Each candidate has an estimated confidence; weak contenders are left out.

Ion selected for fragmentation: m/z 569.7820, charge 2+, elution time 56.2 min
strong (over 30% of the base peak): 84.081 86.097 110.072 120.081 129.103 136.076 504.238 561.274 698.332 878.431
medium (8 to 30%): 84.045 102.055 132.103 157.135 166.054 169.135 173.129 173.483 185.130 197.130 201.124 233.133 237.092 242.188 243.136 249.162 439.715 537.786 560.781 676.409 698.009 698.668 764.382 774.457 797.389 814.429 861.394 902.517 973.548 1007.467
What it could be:
1. M[Oxidation]LFREANEL 90%
Mods: oxidation on M1
Formula: C49H79N13O16S
Calculated mass: 1137.5488 Da
Precursor mass error: +0.5 ppm
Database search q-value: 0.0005
From protein: Spectrin alpha chain, non-erythrocytic 1 (SPTAN1, Q13813)
Location: 1095-1103
Neutral mass: 1137.549 Da
Residues the ladder does not order: M1-A6
Annotated peaks:
84.045,imm. E-H2O
86.097,imm. L/I
102.055,imm. E
120.081,imm. F
132.103,y1
197.130,b2-CH4SO
233.133,a2
243.136,y2-H2O
439.715,b7++
504.238,b8++
537.786,precursor-CH4SO++
560.781,precursor-H2O++
561.274,precursor-NH3++
764.382,b6
814.429,b7-CH4SO
861.394,b7-NH3
878.431,b7
1007.467,b8

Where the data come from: The origin of the sample is Homo sapiens. Sample details: run type: fraction series; strain: SK-N-MC expressing HLA-A*02:01; material: cells; health: Ewing sarcoma; treatment: interferon gamma; dose: 100 IU/mL; time: 24 h; extract: HLA class I peptides (bb7.2 immunoprecipitation); fraction: 3. Peptides analyzed as is, no protease digest. MS2 spectra: HCD, acquired on Orbitrap Fusion.